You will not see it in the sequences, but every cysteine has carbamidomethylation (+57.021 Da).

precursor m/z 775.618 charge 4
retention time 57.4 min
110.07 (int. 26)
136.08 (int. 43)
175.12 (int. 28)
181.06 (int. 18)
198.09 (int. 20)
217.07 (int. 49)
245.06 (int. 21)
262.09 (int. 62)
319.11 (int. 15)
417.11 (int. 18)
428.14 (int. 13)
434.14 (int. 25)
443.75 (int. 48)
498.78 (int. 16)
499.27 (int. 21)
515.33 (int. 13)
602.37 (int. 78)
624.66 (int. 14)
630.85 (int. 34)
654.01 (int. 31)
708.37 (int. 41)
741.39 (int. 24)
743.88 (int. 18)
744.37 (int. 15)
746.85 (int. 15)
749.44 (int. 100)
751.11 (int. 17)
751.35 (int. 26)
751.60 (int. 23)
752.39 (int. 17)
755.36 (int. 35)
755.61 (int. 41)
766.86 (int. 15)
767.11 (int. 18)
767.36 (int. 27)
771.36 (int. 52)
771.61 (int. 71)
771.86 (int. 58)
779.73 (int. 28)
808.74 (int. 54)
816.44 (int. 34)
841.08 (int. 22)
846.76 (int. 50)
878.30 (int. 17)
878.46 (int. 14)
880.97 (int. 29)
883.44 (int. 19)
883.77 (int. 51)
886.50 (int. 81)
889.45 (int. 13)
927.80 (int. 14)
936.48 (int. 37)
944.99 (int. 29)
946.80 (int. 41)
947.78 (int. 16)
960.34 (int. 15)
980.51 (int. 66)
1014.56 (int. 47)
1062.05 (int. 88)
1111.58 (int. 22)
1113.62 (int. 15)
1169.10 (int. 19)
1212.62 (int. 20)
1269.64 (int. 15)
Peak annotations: 175.12 [y(1) +R]; 515.33 [y(4) +QIV]; 602.37 [y(5) +S]; 749.44 [y(6) +F]; 886.50 [y(7) +H]; 443.75 [y(7)²⁺]; 1014.56 [y(8) +Q]; 1113.62 [y(9) +V]; 630.85 [y(10)²⁺ +F]; 752.39 [y(12)²⁺ +QD]; 816.44 [y(13)²⁺ +K]; 880.97 [y(14)²⁺ +E]; 944.99 [y(15)²⁺ +Q]; 980.51 [y(16)²⁺ +A]; 654.01 [y(16)³⁺]; 1062.05 [y(17)²⁺ +Y]; 708.37 [y(17)³⁺]; 1111.58 [y(18)²⁺ +V]; 741.39 [y(18)³⁺]; 1169.10 [y(19)²⁺ +D]; 779.73 [y(19)³⁺]; 1212.62 [y(20)²⁺ +S]; 808.74 [y(20)³⁺]; 1269.64 [y(21)²⁺ +N]; 846.76 [y(21)³⁺]; 889.45 [y(22)³⁺ +Q]; 946.80 [y(24)³⁺ +GD]; 262.09 [b(2) +M[Oxidation]N]; 319.11 [b(3) +G]; 434.14 [b(4) +D]; 878.30 [b(8)]; 498.78 [y(8)-H2O²⁺]; 499.27 [y(8)-NH3²⁺]; 743.88 [y(12)-NH3²⁺]; 936.48 [y(15)-NH3²⁺]; 198.09 [b(2)-CH4SO]; 245.06 [b(2)-NH3]; 417.11 [b(4)-NH3]; 960.34 [b(9)-NH3]; 771.36 [precursor-NH3⁴⁺]; 110.07 [imm H]; 136.08 [imm Y]; 771.61 [precursor-NH3⁴⁺ isotope]; 771.86 [precursor-NH3⁴⁺ 2nd isotope]
Proposed peptide: M[Oxidation]NGDQNSDVYAQEKQDFVQHFSQIVR [99%]
PTMs: oxidation on M1 | Explained intensity: 78% | Cleavages seen: 21 of 25 | Observed mass: 3098.443 Da

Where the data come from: The specimen is from Homo sapiens. Protease: trypsin. Acquired with HCD fragmentation.